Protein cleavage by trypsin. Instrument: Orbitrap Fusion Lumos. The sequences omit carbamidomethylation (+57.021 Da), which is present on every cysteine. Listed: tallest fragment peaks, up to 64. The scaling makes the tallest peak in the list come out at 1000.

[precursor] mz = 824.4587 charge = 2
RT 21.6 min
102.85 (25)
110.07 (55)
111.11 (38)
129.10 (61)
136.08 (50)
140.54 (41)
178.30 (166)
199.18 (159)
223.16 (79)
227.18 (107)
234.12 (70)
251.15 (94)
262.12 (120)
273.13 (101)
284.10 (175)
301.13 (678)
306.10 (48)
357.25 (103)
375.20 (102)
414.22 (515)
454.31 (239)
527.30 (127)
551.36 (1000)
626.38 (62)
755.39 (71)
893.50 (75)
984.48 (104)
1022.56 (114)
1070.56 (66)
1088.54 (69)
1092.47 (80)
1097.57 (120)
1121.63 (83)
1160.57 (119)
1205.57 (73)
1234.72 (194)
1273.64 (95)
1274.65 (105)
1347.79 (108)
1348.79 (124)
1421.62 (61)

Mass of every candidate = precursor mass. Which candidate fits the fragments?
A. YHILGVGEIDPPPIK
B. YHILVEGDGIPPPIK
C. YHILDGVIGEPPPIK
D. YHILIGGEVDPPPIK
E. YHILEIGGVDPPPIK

It's B: YHILVEGDGIPPPIK. Per candidate, the matched b and y ions number 10 for A, 14 for B, 10 for C, 10 for D and 10 for E.

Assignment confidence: 0.99
Assigned peaks: 110.07 imm H, 129.10 y1-H2O, 136.08 imm Y, 199.18 internal IL-CO, 223.16 internal HI-CO, 227.18 internal IL, 251.15 internal HI, 273.13 a2, 301.13 b2, 357.25 y3, 414.22 b3, 454.31 y4, 527.30 b4, 551.36 y5, 626.38 b5, 893.50 y9, 984.48 b9, 1022.56 y10, 1097.57 b10, 1121.63 y11, 1234.72 y12, 1273.64 b12-H2O, 1274.65 b12-H2O 13C, 1347.79 y13, 1348.79 y13 13C